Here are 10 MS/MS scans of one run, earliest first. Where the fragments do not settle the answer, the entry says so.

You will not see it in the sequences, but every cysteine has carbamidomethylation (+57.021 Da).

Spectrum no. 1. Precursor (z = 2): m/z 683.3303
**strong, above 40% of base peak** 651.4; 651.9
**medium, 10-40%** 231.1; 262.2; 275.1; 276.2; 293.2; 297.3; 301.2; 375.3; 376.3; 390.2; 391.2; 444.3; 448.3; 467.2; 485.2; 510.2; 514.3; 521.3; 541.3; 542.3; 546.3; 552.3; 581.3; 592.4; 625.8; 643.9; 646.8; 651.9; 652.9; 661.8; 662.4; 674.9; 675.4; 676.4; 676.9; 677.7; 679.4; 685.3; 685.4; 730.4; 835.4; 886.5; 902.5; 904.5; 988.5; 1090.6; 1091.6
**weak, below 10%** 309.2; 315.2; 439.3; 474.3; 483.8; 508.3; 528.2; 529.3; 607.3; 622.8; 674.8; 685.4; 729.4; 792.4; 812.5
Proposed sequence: KM[Oxidation]DAIEEASLDK
Assignment confidence: 90%
Elemental formula: C56H96N14O23S
Ion assignments: 262.2 (y2) | 276.2 (b2) | 904.5 (y8) | 375.3 (y3) | 391.2 (b3) | 444.3 (b4-18 or y4-18) | 662.4 (y6) | 1090.6 (y10) | 886.5 (y8-18 or b8-18)

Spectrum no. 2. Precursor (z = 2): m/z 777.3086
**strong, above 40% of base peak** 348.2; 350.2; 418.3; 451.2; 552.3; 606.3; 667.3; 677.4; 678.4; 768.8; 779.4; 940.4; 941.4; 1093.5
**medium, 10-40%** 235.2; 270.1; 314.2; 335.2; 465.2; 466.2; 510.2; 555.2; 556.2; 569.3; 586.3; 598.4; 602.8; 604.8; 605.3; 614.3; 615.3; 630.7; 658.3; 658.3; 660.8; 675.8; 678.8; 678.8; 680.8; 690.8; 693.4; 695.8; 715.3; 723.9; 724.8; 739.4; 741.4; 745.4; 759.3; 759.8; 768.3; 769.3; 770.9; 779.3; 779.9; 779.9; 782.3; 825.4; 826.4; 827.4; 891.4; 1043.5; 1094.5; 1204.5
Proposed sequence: YGETYDEM[Oxidation]MEAAK
Assignment confidence: 60%
Lower-ranked matches: YGETYDEMM[Oxidation]EAAK 40%
Ion assignments (first sequence): 350.2 (b3) | 451.2 (b4) | 667.3 (y11^2) | 940.4 (y8) | 418.3 (y4) | 552.3 (y9^2) | 586.3 (a5) | 768.3 (p-18^2) | 614.3 (b5) | 825.4 (y7) | 1204.5 (y10) | 695.8 (y12^2) | 602.8 (y10^2)

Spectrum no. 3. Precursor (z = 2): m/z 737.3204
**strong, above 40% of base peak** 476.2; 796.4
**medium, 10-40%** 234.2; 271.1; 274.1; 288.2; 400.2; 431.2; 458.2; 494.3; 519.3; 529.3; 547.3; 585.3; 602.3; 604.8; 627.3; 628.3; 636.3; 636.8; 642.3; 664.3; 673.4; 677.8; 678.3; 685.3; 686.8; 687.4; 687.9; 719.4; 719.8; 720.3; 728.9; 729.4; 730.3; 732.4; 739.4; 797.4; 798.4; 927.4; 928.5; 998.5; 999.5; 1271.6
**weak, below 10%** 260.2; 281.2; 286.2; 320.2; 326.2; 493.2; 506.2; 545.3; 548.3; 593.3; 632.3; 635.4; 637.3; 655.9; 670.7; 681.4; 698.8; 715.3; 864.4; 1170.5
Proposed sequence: TTTGDAMGMNM[Oxidation]ISK
Assignment confidence: 75%
Lower-ranked matches: TTTGDAMGM[Oxidation]NMISK 20%
Ion assignments (first sequence): 796.4 (y7) | 476.2 (b5) | 636.3 (y12^2) | 739.4 (y6) | 678.3 (b7) | 927.4 (y8) | 547.3 (b6) | 998.5 (y9) | 797.4 (y7 iso1) | 1271.6 (y12) | 686.8 (y13^2) | 234.2 (y2) | 529.3 (b6-18) | 928.5 (y8 iso1) | 458.2 (b5-18) | 519.3 (a6) | 494.3 (y4) | 1170.5 (y11) | 548.3 (b6 iso1) | 286.2 (b3-18)

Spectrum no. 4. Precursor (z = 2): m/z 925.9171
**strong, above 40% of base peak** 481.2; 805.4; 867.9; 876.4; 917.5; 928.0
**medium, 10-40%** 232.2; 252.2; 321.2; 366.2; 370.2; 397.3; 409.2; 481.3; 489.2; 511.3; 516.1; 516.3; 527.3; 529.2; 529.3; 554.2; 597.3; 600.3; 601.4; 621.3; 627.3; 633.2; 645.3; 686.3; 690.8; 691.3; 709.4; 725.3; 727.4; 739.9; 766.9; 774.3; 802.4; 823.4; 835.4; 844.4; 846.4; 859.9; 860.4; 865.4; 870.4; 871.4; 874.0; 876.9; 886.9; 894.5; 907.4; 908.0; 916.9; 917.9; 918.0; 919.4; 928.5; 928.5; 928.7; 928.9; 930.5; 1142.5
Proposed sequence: HNNYNVESAIEVCSSK
Assignment confidence: 90%
Elemental formula: C76H119N23O29S
Ion assignments: 805.4 (y7-17) | 481.2 (y4) | 252.2 (b2) | 916.9 (p-18^2) | 709.4 (y6) | 725.3 (b6-17) | 691.3 (y6-18) | 366.2 (b3) | 511.3 (b4-18) | 529.2 (b4) | 321.2 (y3) | 1142.5 (b10)

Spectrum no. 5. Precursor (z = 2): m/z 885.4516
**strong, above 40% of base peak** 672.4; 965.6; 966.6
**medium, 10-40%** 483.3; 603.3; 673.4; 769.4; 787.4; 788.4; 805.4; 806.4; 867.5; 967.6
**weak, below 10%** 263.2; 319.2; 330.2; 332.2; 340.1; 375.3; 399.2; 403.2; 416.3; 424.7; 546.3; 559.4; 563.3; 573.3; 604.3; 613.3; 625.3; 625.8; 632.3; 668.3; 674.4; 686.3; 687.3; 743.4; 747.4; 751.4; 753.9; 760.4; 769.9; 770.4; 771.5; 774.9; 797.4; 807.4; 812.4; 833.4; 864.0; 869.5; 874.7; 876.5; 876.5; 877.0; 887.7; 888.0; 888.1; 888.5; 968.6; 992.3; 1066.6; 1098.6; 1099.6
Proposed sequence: ELSSADTTPPVPAETVR
Assignment confidence: 90%
Elemental formula: C75H124N20O29
Ion assignments: 965.6 (y9) | 672.4 (y6) | 966.6 (y9 iso1) | 805.4 (b8) | 673.4 (y6 iso1) | 806.4 (b8 iso1) | 787.4 (b8-18) | 603.3 (b6) | 483.3 (y9^2) | 686.3 (b7-18) | 330.2 (b3) | 1098.6 (b11) | 375.3 (y3) | 876.5 (p-18^2) | 604.3 (b6 iso1) | 399.2 (b4-18) | 1066.6 (y10) | 771.5 (y7)

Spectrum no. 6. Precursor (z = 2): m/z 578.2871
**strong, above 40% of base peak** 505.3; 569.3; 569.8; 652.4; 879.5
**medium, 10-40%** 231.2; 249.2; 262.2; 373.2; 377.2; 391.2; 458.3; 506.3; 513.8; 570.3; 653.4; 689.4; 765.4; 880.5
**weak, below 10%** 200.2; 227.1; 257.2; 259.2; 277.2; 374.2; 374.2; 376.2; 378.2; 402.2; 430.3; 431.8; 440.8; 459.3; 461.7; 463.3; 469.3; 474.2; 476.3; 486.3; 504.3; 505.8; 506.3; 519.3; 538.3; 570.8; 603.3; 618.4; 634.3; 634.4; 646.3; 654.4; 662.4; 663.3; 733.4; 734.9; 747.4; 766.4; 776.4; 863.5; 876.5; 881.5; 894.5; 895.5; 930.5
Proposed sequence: EFNIFKDDK
Assignment confidence: 99%
Elemental formula: C53H78N12O17
Ion assignments: 652.4 (y5) | 569.3 (p-18^2) | 879.5 (y7) | 505.3 (y4) | 765.4 (y6) | 249.2 (a2) | 653.4 (y5 iso1) | 377.2 (y3) | 373.2 (b3-18) | 262.2 (y2) | 513.8 (y8^2) | 391.2 (b3) | 880.5 (y7 iso1) | 486.3 (b4-18) | 876.5 (b7-18) | 277.2 (b2) | 259.2 (b2-18) | 634.4 (b5-17 or y5-18) | 476.3 (a4) | 378.2 (y3 iso1) | 747.4 (y6-18) | 894.5 (b7) | 766.4 (y6 iso1) | 504.3 (b4)

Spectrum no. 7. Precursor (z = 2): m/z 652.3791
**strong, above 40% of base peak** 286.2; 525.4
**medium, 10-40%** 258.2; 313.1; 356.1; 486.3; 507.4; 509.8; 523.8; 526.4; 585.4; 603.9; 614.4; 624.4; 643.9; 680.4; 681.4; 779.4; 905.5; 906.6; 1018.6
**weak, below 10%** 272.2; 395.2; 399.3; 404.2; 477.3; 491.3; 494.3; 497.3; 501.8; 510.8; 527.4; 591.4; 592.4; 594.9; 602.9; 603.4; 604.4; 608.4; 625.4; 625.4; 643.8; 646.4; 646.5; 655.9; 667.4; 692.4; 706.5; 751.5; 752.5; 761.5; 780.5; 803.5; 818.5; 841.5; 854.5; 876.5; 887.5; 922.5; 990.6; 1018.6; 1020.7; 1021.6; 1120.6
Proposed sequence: VWLSGHVPPIAK
Assignment confidence: 99%
Elemental formula: C63H98N16O14
Ion assignments: 525.4 (y5) | 286.2 (b2) | 624.4 (y6) | 905.5 (y9) | 680.4 (b6) | 1018.6 (y10) | 526.4 (y5 iso1) | 779.4 (b7) | 258.2 (a2) | 906.6 (y9 iso1) | 486.3 (b4) | 507.4 (y5-18) | 509.8 (y10^2) | 602.9 (y11^2) | 625.4 (y6 iso1) | 399.3 (b3) | 818.5 (y8) | 887.5 (y9-18) | 876.5 (b8) | 751.5 (a7) | 780.5 (b7 iso1)

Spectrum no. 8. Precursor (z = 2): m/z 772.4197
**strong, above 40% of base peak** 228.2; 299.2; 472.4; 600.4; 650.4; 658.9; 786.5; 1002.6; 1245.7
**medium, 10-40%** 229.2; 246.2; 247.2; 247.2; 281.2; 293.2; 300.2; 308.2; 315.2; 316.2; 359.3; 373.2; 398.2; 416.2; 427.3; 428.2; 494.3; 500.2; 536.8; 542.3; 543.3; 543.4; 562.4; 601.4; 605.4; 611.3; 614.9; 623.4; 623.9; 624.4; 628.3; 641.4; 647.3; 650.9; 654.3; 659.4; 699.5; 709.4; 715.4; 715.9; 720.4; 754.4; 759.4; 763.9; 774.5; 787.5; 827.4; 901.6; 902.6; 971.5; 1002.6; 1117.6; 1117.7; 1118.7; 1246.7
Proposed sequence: NLAQDTDSVQILVK
Assignment confidence: 99%
Elemental formula: C66H114N18O24
Ion assignments: 228.2 (b2) | 600.4 (y5) | 658.9 (y12^2) | 786.5 (y7) | 299.2 (b3) | 1245.7 (y11) | 472.4 (y4) | 1002.6 (y9) | 787.5 (y7 iso1) | 715.4 (y13^2) | 623.4 (y11^2) | 901.6 (y8) | 1117.6 (y10) | 359.3 (y3) | 427.3 (b4) | 902.6 (y8 iso1) | 281.2 (b3-18) | 601.4 (y5 iso1) | 699.5 (y6) | 1246.7 (y11 iso1) | 246.2 (y2) | 542.3 (b5) | 827.4 (b8-18)

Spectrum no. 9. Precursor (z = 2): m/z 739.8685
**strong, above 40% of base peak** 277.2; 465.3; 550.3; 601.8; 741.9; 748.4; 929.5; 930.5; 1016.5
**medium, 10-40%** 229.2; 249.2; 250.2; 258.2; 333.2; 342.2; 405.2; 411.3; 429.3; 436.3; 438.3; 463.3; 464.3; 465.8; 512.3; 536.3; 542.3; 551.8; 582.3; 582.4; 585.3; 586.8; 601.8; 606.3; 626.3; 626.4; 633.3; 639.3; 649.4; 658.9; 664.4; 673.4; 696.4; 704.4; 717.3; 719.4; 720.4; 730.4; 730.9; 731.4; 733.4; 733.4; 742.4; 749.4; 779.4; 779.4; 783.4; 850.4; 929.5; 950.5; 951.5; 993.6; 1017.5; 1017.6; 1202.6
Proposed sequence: YIWSPINAANDSK
Assignment confidence: 90%
Elemental formula: C67H99N17O21
Ion assignments: 929.5 (y9) | 601.8 (y11^2) | 550.3 (b4) | 930.5 (y9 iso1) | 1016.5 (y10) | 465.3 (y9^2) | 277.2 (b2) | 1017.5 (y10 iso1) | 249.2 (a2) | 742.4 (b6-18) | 1202.6 (y11) | 463.3 (y4 or b3) | 719.4 (y7) | 730.9 (p-18^2)

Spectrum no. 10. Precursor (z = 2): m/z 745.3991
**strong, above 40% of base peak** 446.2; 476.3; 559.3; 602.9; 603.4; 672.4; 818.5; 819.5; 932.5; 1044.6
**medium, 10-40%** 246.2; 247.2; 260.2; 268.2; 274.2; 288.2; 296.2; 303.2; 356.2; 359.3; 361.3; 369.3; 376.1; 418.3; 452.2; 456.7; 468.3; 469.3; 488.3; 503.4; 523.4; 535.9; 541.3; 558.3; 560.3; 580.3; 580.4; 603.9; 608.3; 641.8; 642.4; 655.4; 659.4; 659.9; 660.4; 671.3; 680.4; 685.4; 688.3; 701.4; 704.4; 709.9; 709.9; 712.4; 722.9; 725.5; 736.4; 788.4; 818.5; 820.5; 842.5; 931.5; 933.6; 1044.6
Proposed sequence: ATICLIDNLDTLK
Assignment confidence: 99%
Elemental formula: C64H112N16O22S
Ion assignments: 602.9 (y10^2) | 446.2 (b4) | 1044.6 (y9) | 818.5 (y7) | 559.3 (b5) | 476.3 (y4) | 672.4 (b6) | 709.9 (y12^2) | 659.4 (y11^2) | 260.2 (y2) | 931.5 (y8) | 541.3 (b5-18) | 418.3 (a4) | 361.3 (y3) | 736.4 (p-18^2) | 268.2 (b3-18) | 560.3 (b5 iso1)

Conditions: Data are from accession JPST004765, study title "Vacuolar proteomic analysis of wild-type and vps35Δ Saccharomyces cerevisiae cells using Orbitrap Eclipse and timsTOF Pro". The material is from Saccharomyces cerevisiae. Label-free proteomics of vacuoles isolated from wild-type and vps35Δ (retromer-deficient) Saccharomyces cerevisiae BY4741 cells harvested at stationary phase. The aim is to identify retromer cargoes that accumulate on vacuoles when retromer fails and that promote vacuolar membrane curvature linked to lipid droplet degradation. Sample conditions: strain: BY4741; material: isolated vacuoles; genotype: vps35 deletion; time: stationary phase. The peptides come from proteins digested with trypsin. Expect fragment mass errors of up to 0.5 m/z.